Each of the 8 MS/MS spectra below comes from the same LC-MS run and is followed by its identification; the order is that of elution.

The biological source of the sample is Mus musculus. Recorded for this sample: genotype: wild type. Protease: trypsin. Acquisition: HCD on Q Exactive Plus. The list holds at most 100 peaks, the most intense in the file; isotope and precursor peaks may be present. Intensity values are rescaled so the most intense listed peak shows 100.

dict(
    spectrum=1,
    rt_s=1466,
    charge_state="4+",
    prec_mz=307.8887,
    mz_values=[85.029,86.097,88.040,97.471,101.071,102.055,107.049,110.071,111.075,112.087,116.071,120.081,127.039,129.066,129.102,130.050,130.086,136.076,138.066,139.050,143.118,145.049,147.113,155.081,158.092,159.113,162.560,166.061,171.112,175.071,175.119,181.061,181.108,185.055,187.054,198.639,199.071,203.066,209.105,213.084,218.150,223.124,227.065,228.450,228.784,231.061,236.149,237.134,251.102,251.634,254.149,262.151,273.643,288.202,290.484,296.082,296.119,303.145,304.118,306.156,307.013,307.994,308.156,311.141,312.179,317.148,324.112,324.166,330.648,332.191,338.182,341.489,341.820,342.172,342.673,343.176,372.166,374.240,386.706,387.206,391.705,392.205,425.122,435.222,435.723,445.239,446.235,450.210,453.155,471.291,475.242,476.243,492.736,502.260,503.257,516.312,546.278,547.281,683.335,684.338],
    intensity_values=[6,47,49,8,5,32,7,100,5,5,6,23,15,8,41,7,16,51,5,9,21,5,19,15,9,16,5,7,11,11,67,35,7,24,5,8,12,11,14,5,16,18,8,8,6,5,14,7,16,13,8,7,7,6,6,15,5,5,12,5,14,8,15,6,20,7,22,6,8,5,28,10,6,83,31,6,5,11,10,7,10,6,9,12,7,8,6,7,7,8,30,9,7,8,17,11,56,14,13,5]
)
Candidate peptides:
* EDDSVHAYHR	99%
Elemental formula: C51H73N17O19 | Explained intensity: 45% | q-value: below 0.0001 | From protein: Endonuclease G, mitochondrial (Endog, O08600)
Peak labels: imm(D) at 88.040, a1 at 102.055, imm(H) at 110.071, imm(H) 13C at 111.075, imm(R-NH3) at 112.087, imm(Y) at 136.076, y1-NH3 at 158.092, y1 at 175.119, b2-H2O at 227.065, y5+++ at 228.450, y5+++ 13C at 228.784, y4++ at 273.643, y7+++ at 290.484, internal-SVH-H2O at 306.156, y2 at 312.179, internal-SVH at 324.166, y5++ at 342.172, y5++ 13C at 342.673, y5++ 13C2 at 343.176, internal-HAY at 372.166, y6++ at 391.705, y6++ 13C at 392.205, y7++ at 435.222, y7++ 13C at 435.723, y3 at 475.242, y3 13C at 476.243, y8++ at 492.736, y4 at 546.278, y4 13C at 547.281, y5 at 683.335, y5 13C at 684.338

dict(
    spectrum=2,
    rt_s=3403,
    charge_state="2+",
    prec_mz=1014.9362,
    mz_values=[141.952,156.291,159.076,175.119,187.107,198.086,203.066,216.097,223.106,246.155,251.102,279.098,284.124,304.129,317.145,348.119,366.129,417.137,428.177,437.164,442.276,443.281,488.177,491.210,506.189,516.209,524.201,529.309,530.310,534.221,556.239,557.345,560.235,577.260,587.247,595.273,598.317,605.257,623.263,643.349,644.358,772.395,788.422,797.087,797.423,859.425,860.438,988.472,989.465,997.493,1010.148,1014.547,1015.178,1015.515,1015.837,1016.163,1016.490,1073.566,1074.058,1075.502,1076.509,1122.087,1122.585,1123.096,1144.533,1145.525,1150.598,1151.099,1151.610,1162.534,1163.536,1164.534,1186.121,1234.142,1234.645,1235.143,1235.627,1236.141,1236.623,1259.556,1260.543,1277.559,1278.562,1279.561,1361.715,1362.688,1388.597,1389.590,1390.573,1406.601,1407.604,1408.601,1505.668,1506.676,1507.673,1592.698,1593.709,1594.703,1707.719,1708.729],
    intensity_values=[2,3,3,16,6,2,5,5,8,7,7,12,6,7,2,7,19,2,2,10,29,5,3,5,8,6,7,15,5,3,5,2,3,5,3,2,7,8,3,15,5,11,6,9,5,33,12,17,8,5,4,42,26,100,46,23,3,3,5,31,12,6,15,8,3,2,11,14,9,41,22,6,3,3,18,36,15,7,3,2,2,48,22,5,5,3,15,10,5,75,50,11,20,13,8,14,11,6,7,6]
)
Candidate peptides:
* ASYDSVEDSSESENSPVAR	99%
Elemental formula: C81H125N23O38 | Explained intensity: 58% | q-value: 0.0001 | From protein: Protein piccolo (Pclo, Q9QYX7)
Peak labels: b2 at 159.076, y1 at 175.119, internal-SV at 187.107, internal-DS at 203.066, internal-SY-CO at 223.106, y2 at 246.155, internal-SY at 251.102, internal-YD at 279.098, b3-H2O at 304.129, internal-SYD-H2O at 348.119, internal-SYD at 366.129, internal-ENSP at 428.177, b4 at 437.164, y4 at 442.276, y4 13C at 443.281, b5-H2O at 506.189, b5 at 524.201, y5 at 529.309, y5 13C at 530.310, a6 at 595.273, b6-H2O at 605.257, b6 at 623.263, y6 at 643.349, y6 13C at 644.358, y7 at 772.395, y8 at 859.425, y9 at 988.472, y10 at 1075.502, y10 13C at 1076.509, y11-H2O at 1144.533, y11 at 1162.534, y11 13C at 1163.536, y11 13C2 at 1164.534, y12-H2O at 1259.556, y12-NH3 at 1260.543, y12 at 1277.559, y12 13C at 1278.562, y12 13C2 at 1279.561, y13-H2O at 1388.597, y13-H2O 13C at 1389.590, y13 at 1406.601, y13 13C at 1407.604, y13 13C2 at 1408.601, y14 at 1505.668, y14 13C at 1506.676, y14 13C2 at 1507.673, y15 at 1592.698, y15 13C at 1593.709, y15 13C2 at 1594.703, y16 at 1707.719, y16 13C at 1708.729

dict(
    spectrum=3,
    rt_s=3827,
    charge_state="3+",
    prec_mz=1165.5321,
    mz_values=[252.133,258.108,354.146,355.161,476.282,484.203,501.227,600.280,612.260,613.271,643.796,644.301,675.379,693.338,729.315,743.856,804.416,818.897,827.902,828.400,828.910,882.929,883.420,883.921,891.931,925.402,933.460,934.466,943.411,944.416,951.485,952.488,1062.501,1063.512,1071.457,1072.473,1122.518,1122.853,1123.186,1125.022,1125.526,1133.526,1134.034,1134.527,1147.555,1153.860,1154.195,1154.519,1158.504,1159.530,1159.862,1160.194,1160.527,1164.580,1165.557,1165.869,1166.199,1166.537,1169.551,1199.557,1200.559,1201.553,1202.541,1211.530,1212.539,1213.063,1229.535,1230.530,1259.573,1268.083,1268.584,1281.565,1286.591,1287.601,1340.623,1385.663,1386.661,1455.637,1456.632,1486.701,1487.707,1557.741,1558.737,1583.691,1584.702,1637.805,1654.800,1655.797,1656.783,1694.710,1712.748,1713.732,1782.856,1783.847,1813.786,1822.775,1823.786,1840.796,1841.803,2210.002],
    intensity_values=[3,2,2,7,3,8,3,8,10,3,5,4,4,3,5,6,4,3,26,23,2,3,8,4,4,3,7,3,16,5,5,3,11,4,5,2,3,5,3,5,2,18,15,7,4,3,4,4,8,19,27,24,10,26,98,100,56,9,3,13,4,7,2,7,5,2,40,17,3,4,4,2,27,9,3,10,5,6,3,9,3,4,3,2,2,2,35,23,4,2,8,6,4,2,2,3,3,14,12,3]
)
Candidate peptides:
* EQRGEEVDQSAPEQEQPATVSHEEEQASTIR	99%
Elemental formula: C141H224N44O60 | Explained intensity: 63% | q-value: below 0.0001 | From protein: Band 4.1-like protein 3 (Epb41l3, Q9WV92)
Peak labels: b2 at 258.108, internal-PEQ at 355.161, y4 at 476.282, internal-PEQE at 484.203, b5 at 600.280, internal-PEQEQ at 612.260, y11++ at 643.796, y11++ 13C at 644.301, y6 at 675.379, y12++ at 693.338, b6 at 729.315, y13++ at 743.856, y7 at 804.416, y15-H2O++ at 818.897, y15++ at 827.902, y15++ 13C at 828.400, y16-H2O++ at 882.929, y16-NH3++ at 883.420, y16-NH3++ 13C at 883.921, y16++ at 891.931, b8-H2O at 925.402, y8 at 933.460, y8 13C at 934.466, b8 at 943.411, b8 13C at 944.416, y9 at 1062.501, y9 13C at 1063.512, b9 at 1071.457, y30+++ at 1122.518, y30+++ 13C at 1122.853, y30+++ 13C2 at 1123.186, y20-NH3++ at 1125.022, y20-NH3++ 13C at 1125.526, y20++ at 1133.526, y20++ 13C at 1134.034, y20++ 13C2 at 1134.527, b10 at 1158.504, parent-H2O+++ at 1159.530, parent-H2O+++ 13C at 1159.862, parent-H2O+++ 13C2 at 1160.194, parent-H2O+++ 13C3 at 1160.527, y10 at 1199.557, y10 13C at 1200.559, b11-H2O at 1211.530, b11-H2O 13C at 1212.539, b11 at 1229.535, b11 13C at 1230.530, y23-NH3++ at 1268.083, y23-NH3++ 13C at 1268.584, b23++ at 1281.565, y11 at 1286.591, y11 13C at 1287.601, y12 at 1385.663, y12 13C at 1386.661, b13 at 1455.637, b13 13C at 1456.632, y13 at 1486.701, y13 13C at 1487.707, y14 at 1557.741, y14 13C at 1558.737, b14 at 1583.691, b14 13C at 1584.702, y15 at 1654.800, y15 13C at 1655.797, b15-H2O at 1694.710, b15 at 1712.748, y16 at 1782.856, y16 13C at 1783.847, b16-H2O at 1822.775, b16-H2O 13C at 1823.786, b16 at 1840.796, b16 13C at 1841.803

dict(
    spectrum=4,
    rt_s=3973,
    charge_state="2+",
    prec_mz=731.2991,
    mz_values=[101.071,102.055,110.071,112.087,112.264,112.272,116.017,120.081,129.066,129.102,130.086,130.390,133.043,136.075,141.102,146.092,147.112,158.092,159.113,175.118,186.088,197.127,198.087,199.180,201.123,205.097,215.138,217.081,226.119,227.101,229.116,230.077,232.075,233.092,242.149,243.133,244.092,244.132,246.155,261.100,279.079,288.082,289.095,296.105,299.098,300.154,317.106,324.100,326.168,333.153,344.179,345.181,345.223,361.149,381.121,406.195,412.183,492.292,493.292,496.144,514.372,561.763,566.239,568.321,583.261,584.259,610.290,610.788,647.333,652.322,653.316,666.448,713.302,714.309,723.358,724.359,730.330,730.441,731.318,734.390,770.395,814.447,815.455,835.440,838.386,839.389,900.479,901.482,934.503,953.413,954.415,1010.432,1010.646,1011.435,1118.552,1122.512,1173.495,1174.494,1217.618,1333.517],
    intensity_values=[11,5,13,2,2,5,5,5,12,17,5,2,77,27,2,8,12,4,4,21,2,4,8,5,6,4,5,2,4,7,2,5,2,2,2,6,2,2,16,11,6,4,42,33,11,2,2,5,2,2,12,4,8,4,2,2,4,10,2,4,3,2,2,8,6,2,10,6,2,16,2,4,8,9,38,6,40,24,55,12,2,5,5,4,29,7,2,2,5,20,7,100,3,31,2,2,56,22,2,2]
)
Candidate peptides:
* GAC[Carbamidomethyl]YGDDAC[Carbamidomethyl]FVAR	99%
Elemental formula: C60H88N18O21S2 | Explained intensity: 60% | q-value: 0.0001 | From protein: Protein phosphatase PTC7 homolog (Pptc7, Q6NVE9)
Peak labels: a2 at 101.071, imm(R-NH3) at 112.087, imm(F) at 120.081, b2 at 129.066, imm(C(cam)) at 133.043, imm(Y) at 136.075, y1-NH3 at 158.092, y1 at 175.118, internal-AC[Carbamidomethyl] at 232.075, y2 at 246.155, a3 at 261.100, internal-GDD at 288.082, b3 at 289.095, internal-C[Carbamidomethyl]Y-CO at 296.105, internal-C[Carbamidomethyl]Y at 324.100, y3 at 345.223, internal-C[Carbamidomethyl]YG at 381.121, y4 at 492.292, y4 13C at 493.292, internal-C[Carbamidomethyl]YGD at 496.144, y5 at 652.322, y6 at 723.358, y6 13C at 724.359, y7 at 838.386, y7 13C at 839.389, y8 at 953.413, y8 13C at 954.415, y9 at 1010.432, y9 13C at 1011.435, y10 at 1173.495, y10 13C at 1174.494, y11 at 1333.517

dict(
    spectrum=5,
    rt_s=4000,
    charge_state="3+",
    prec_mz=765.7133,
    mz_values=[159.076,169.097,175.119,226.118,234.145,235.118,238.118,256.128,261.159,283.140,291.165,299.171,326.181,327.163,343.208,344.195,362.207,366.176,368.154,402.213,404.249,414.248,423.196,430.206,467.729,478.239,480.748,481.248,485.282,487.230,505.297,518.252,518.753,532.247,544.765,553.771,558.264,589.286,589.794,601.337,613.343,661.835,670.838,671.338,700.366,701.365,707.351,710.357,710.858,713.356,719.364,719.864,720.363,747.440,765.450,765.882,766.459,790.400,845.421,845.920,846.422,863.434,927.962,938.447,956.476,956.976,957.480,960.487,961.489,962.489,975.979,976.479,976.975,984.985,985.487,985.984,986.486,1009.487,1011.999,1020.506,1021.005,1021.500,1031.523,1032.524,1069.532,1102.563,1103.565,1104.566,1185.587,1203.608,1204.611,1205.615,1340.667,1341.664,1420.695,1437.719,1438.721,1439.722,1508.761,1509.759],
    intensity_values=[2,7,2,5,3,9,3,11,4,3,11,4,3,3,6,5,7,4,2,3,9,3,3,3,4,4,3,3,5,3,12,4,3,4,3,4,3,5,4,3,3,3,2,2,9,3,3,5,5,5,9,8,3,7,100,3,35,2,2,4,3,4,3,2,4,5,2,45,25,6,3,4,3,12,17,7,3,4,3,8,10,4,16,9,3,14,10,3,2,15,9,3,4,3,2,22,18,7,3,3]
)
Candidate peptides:
* TGPAGGFQAAPHTAAPYSQAAPAR	99%
Elemental formula: C101H151N31O31 | Explained intensity: 64% | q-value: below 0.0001 | From protein: Rabphilin-3A (Rph3a, P47708)
Peak labels: b2 at 159.076, internal-PA at 169.097, y1 at 175.119, internal-GPA at 226.118, internal-PH at 235.118, b3-H2O at 238.118, b3 at 256.128, internal-GPAG at 283.140, a4 at 299.171, y3-NH3 at 326.181, b4 at 327.163, y3 at 343.208, b5-H2O at 366.176, y4 at 414.248, b6-H2O at 423.196, internal-PAGGF at 430.206, internal-PHTAA at 478.239, y9++ at 480.748, y9++ 13C at 481.248, y5 at 485.282, internal-PAGGFQ at 558.264, y6 at 613.343, y13-H2O++ at 661.835, y13++ at 670.838, y13++ 13C at 671.338, y7 at 700.366, y7 13C at 701.365, y14-H2O++ at 710.357, y14-H2O++ 13C at 710.858, y14++ at 719.364, y14++ 13C at 719.864, y14++ 13C2 at 720.363, y16++ at 790.400, y8-H2O at 845.421, y17-NH3++ at 845.920, y17-NH3++ 13C at 846.422, y8 at 863.434, y18++ at 927.962, y19++ at 956.476, y19++ 13C at 956.976, y19++ 13C2 at 957.480, y9 at 960.487, y9 13C at 961.489, y9 13C2 at 962.489, y20-H2O++ at 975.979, y20-NH3++ at 976.479, y20-NH3++ 13C at 976.975, y20++ at 984.985, y20++ 13C at 985.487, y20++ 13C2 at 985.984, y20++ 13C3 at 986.486, y21-NH3++ at 1011.999, y21++ at 1020.506, y21++ 13C at 1021.005, y21++ 13C2 at 1021.500, y10 at 1031.523, y10 13C at 1032.524, y11 at 1102.563, y11 13C at 1103.565, y11 13C2 at 1104.566, y12 at 1203.608, y12 13C at 1204.611, y12 13C2 at 1205.615, y13 at 1340.667, y13 13C at 1341.664, y14-NH3 at 1420.695, y14 at 1437.719, y14 13C at 1438.721, y14 13C2 at 1439.722, y15 at 1508.761, y15 13C at 1509.759

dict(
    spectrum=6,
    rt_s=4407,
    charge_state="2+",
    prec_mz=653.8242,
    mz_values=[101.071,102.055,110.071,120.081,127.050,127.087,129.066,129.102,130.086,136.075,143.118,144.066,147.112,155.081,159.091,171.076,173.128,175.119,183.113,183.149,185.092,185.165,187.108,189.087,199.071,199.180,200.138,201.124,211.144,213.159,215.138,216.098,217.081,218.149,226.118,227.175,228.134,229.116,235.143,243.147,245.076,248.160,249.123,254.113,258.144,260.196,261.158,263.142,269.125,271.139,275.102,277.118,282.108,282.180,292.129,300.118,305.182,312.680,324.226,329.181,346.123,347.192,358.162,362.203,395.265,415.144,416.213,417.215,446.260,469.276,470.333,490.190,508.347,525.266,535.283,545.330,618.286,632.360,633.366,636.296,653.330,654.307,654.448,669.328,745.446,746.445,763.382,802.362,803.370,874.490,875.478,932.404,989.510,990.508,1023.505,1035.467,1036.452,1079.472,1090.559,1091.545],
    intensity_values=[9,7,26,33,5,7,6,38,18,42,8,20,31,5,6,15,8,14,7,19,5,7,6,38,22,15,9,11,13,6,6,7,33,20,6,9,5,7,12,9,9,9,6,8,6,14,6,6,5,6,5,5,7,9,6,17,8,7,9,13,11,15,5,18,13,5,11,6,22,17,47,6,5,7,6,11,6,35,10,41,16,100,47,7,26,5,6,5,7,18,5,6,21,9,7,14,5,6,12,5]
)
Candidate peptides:
* DTTDELSVVEAK	99%
Elemental formula: C54H91N13O24 | Explained intensity: 34% | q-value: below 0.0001
Peak labels: imm(E) at 102.055, y1-H2O at 129.102, y1-NH3 at 130.086, y1 at 147.112, a2 at 189.087, b2-H2O at 199.071, y2-H2O at 200.138, y2-NH3 at 201.124, b2 at 217.081, y2 at 218.149, b3-H2O at 300.118, y3-H2O at 329.181, internal-TDE at 346.123, y3 at 347.192, internal-DEL at 358.162, b4-H2O at 415.144, y4 at 446.260, y5 at 545.330, y6 at 632.360, y6 13C at 633.366, y7 at 745.446, y7 13C at 746.445, y8 at 874.490, y9 at 989.510, y9 13C at 990.508, y10 at 1090.559

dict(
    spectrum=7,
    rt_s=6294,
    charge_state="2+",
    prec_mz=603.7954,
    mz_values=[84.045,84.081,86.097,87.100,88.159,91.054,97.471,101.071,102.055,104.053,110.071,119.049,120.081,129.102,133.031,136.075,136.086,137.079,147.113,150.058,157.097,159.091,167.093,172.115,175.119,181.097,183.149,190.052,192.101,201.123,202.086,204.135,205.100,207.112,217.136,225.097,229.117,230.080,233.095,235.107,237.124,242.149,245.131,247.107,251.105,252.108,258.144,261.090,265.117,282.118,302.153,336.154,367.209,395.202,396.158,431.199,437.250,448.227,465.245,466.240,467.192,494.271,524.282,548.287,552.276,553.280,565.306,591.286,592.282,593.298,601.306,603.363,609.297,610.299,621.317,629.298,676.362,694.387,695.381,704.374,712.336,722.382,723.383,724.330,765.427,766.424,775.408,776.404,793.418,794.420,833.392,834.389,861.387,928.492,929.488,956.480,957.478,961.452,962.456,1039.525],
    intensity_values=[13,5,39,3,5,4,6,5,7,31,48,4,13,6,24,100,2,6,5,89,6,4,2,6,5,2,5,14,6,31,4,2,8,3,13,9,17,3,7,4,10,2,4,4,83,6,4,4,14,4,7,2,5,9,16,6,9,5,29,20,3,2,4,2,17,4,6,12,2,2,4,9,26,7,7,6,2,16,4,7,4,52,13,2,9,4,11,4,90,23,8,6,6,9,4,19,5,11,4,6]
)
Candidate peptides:
* DIVHSGLAYTM	99%
Elemental formula: C53H83N13O17S | Explained intensity: 75% | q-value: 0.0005 | From protein: Glutamate dehydrogenase 1, mitochondrial (Glud1, P26443)
Peak labels: imm(L/I) at 86.097, imm(L/I) 13C at 87.100, imm(M) at 104.053, imm(H) at 110.071, imm(Y) at 136.075, imm(Y) 13C at 137.079, y1 at 150.058, a2 at 201.123, internal-AY-CO at 207.112, internal-HS at 225.097, b2 at 229.117, y2-H2O at 233.095, internal-AY at 235.107, internal-YT-CO at 237.124, internal-GLA at 242.149, internal-YT-H2O at 247.107, y2 at 251.105, y2 13C at 252.108, internal-SGL at 258.144, internal-YT at 265.117, internal-HSG at 282.118, internal-AYT at 336.154, internal-HSGL at 395.202, y3-H2O at 396.158, y8-H2O++ at 431.199, a4 at 437.250, b4 at 465.245, y4-H2O at 467.192, a5 at 524.282, b5 at 552.276, b5 13C at 553.280, b6-H2O at 591.286, b6 at 609.297, b6 13C at 610.299, a7 at 694.387, b7-H2O at 704.374, b7 at 722.382, b7 13C at 723.383, y7-H2O at 724.330, a8 at 765.427, a8 13C at 766.424, b8-H2O at 775.408, b8 at 793.418, b8 13C at 794.420, y8-H2O at 861.387, a9 at 928.492, a9 13C at 929.488, b9 at 956.480, b9 13C at 957.478, b10-H2O at 1039.525

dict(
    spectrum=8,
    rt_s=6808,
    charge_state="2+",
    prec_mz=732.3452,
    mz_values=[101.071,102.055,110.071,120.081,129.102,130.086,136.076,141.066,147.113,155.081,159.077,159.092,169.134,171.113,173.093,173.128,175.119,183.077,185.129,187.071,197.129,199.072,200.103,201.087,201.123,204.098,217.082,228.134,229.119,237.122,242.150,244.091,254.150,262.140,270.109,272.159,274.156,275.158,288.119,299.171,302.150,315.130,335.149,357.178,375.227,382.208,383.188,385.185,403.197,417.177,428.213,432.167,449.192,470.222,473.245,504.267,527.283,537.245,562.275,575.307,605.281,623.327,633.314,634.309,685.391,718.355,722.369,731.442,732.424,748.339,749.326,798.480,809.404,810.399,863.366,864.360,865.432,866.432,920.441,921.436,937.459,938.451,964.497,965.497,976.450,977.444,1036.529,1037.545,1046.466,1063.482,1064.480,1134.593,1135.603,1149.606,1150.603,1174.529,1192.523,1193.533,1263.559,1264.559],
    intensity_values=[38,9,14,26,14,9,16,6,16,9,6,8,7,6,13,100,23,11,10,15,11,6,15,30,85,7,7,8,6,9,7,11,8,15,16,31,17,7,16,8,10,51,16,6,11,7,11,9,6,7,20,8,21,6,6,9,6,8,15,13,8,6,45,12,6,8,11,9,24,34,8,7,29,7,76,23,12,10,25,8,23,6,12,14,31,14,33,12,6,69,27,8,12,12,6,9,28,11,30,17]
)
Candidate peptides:
* SLAESIDDALNC[Carbamidomethyl]R	99%
Elemental formula: C58H98N18O24S | Explained intensity: 50% | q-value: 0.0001 | From protein: IQ motif and SEC7 domain-containing protein 1 (Iqsec1, Q8R0S2)
Peak labels: imm(E) at 102.055, internal-AE-CO at 173.093, a2 at 173.128, y1 at 175.119, internal-AE-H2O at 183.077, internal-LA at 185.129, internal-ES-H2O at 199.072, internal-AE at 201.087, b2 at 201.123, internal-ES at 217.082, internal-LN at 228.134, internal-ID at 229.119, b3-H2O at 254.150, internal-AES-H2O at 270.109, b3 at 272.159, internal-AES at 288.119, internal-ALN at 299.171, y2 at 335.149, b4-H2O at 383.188, y3-NH3 at 432.167, y3 at 449.192, b5-H2O at 470.222, y4 at 562.275, y5 at 633.314, y6 at 748.339, y7 at 863.366, y8 at 976.450, y9 at 1063.482, y9 13C at 1064.480, y10 at 1192.523, y10 13C at 1193.533, y11 at 1263.559, y11 13C at 1264.559
Probably mixed in: ADQLVQSFAELDK [z=2] - y1 at 147.113, b2 at 187.071, y2 at 262.140, b3 at 315.130, b4 at 428.213, y4 at 504.267, b5 at 527.283, y6 at 722.369, y7 at 809.404, y8 at 937.459, y9 at 1036.529, y10 at 1149.606